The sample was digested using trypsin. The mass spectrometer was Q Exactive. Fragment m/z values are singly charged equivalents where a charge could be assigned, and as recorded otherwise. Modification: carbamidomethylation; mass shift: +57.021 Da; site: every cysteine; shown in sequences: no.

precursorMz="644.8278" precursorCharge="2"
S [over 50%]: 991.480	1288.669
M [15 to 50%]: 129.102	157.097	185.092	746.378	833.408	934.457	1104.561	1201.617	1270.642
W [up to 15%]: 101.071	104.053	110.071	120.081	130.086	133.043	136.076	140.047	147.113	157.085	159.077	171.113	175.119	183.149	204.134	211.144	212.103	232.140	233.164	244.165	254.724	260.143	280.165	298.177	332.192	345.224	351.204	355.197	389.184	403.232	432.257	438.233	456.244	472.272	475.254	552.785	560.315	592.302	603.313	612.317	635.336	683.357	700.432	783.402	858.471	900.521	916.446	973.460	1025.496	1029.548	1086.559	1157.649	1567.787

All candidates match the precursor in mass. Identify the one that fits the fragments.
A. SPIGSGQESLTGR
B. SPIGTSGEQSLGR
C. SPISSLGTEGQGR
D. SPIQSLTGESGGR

B = SPIGTSGEQSLGR. How many b and y ions match? 10 for A, 16 for B, 8 for C and 8 for D.

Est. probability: 0.99
Peak annotations:
101.07	imm. Q
157.10	a2
159.08	int(GT)
171.11	int(IG)
175.12	y1
183.15	int(PI-CO)
185.09	b2
211.14	int(PI)
232.14	y2
280.17	b3-H2O
298.18	b3
345.22	y3
355.20	b4
432.26	y4
438.23	b5-H2O
456.24	b5
552.79	y11++
560.32	y5
592.30	y12-H2O++
746.38	y7
833.41	y8
916.45	y9-H2O
934.46	y9
973.46	y10-H2O
991.48	y10
1086.56	y11-H2O
1104.56	y11
1201.62	y12